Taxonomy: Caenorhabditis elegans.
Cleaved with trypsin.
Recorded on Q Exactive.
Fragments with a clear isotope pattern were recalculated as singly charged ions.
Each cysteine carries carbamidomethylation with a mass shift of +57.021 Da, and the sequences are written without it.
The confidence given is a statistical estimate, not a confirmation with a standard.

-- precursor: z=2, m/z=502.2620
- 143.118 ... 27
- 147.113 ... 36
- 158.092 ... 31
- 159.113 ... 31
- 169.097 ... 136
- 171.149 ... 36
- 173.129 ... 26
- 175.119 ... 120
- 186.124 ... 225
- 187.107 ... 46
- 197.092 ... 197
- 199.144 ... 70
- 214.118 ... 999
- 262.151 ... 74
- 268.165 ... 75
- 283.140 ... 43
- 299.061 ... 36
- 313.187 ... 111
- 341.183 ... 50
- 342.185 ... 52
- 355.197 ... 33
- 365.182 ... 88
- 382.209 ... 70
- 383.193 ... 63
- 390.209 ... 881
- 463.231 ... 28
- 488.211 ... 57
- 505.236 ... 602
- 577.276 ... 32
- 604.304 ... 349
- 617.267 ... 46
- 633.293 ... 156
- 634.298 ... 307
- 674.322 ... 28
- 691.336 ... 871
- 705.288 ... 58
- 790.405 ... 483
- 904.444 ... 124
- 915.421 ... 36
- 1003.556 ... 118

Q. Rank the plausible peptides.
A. VNVSVN[Deamidated]SGAR - 0.99

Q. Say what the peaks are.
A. {"y1-NH3": 158.092, "int. VS-CO": 159.113, "int. VS-H2O": 169.097, "y1": 175.119, "a2": 186.124, "int. VS": 187.107, "b2-NH3": 197.092, "b2": 214.118, "b3": 313.187, "b4-H2O": 382.209, "b4-NH3": 383.193, "y4": 390.209, "y5-NH3": 488.211, "y5": 505.236, "y6": 604.304, "y7": 691.336, "y8": 790.405, "y9": 904.444}

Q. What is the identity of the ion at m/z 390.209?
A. You are looking at y4 at m/z 390.209, which corresponds to the last 4 residues (SGAR), charge 1+.

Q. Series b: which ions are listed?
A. b2 and b3.

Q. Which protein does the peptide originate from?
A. Acetyl-CoA carboxylase (pod-2, H2L0M0), residues 1584 to 1593.

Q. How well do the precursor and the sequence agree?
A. Calculated m/z: 502.2620; error: 0.0 ppm.